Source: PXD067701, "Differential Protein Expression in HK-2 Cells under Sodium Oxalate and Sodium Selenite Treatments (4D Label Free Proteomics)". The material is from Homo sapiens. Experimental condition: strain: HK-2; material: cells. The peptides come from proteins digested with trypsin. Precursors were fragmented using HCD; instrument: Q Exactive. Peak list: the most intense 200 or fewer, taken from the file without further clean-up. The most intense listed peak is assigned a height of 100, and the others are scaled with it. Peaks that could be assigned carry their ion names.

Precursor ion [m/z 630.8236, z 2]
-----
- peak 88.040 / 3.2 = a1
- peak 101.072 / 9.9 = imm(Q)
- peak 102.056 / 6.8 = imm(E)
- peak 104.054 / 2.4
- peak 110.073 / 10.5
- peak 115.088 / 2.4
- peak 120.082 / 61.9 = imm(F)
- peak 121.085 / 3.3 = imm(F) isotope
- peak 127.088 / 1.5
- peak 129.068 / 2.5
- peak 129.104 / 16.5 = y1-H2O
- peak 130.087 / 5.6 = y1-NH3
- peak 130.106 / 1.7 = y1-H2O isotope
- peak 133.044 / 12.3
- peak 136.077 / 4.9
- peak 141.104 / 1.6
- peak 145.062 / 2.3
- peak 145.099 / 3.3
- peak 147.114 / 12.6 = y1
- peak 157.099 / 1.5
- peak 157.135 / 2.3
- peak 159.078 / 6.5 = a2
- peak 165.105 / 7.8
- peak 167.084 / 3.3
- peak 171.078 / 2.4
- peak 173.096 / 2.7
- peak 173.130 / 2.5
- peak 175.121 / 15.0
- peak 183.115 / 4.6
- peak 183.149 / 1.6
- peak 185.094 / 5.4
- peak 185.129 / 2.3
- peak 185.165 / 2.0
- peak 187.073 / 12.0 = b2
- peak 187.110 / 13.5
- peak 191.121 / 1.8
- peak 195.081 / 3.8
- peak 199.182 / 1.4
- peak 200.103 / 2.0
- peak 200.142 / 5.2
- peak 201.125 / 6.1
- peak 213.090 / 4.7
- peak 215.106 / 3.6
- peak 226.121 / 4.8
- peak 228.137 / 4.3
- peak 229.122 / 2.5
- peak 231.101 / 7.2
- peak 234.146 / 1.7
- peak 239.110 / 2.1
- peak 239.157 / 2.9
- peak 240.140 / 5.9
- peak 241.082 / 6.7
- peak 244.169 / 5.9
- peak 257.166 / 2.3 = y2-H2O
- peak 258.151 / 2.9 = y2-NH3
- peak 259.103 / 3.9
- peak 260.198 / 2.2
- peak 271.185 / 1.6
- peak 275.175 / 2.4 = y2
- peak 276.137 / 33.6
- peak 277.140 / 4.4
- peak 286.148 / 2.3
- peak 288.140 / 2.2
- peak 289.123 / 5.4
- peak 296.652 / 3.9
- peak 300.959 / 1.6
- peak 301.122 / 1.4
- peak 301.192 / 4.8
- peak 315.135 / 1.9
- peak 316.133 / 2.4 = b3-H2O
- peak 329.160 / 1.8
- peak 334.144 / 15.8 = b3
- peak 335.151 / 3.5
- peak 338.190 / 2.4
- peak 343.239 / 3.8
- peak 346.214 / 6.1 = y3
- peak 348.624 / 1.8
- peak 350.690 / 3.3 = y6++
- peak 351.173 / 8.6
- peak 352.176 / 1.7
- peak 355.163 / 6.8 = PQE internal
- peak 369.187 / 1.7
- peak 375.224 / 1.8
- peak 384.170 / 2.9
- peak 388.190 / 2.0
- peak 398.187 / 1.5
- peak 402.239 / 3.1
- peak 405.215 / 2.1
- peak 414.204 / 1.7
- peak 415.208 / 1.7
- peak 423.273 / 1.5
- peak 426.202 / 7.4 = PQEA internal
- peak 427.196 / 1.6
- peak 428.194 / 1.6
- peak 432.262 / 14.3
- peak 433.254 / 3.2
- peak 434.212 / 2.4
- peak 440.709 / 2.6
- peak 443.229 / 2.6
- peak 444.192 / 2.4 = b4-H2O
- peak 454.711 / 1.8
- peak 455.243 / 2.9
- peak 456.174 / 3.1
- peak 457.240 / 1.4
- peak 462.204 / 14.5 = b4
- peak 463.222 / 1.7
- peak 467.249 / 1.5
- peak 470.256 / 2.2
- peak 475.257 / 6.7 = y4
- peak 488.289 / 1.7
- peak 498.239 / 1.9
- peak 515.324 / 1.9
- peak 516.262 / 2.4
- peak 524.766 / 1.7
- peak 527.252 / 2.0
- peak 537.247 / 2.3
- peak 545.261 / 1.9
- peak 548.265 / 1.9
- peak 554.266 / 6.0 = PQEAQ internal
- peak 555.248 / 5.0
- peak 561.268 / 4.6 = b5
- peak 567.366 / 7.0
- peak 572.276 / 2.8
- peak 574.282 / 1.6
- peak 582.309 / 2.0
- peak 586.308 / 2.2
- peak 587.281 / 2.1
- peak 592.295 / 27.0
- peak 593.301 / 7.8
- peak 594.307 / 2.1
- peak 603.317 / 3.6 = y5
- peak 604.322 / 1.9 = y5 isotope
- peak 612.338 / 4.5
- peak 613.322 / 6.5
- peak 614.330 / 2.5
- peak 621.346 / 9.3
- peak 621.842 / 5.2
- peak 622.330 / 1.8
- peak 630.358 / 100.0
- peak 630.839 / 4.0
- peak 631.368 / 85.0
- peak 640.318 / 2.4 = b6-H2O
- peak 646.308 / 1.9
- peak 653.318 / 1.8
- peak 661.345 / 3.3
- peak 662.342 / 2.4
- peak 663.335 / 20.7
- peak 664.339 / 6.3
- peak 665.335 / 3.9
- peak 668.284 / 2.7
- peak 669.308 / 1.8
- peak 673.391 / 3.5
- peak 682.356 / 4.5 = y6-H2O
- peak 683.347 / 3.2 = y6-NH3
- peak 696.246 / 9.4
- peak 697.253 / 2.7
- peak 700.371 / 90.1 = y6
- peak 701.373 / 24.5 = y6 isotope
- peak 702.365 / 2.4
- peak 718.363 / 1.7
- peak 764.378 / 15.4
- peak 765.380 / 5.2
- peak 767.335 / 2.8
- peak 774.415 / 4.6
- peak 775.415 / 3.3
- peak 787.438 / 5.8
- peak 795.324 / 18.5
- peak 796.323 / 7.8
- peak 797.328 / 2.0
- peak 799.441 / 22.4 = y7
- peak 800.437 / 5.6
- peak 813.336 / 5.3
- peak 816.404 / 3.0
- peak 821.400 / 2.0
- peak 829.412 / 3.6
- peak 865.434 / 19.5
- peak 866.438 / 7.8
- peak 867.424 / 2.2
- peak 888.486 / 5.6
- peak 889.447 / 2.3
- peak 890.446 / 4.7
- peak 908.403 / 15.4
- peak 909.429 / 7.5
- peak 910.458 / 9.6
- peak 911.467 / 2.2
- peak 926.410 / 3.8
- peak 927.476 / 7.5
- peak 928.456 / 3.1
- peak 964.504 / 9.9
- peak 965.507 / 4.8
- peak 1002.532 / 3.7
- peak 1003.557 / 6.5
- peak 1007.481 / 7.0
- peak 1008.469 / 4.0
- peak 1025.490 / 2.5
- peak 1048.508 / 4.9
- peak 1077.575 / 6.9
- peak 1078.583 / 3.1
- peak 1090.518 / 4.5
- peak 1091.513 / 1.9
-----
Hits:
  DAFQVPQEAQK [0.99]
Elemental formula: C55H85N15O19
Theoretical neutral mass: 1259.6146 Da
Precursor mass error: +14.3 ppm
Bond coverage: 9 of 10
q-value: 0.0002
Species: Homo sapiens
Measured neutral mass: 1259.633 Da
Order not fixed by the main ion series: D1-A2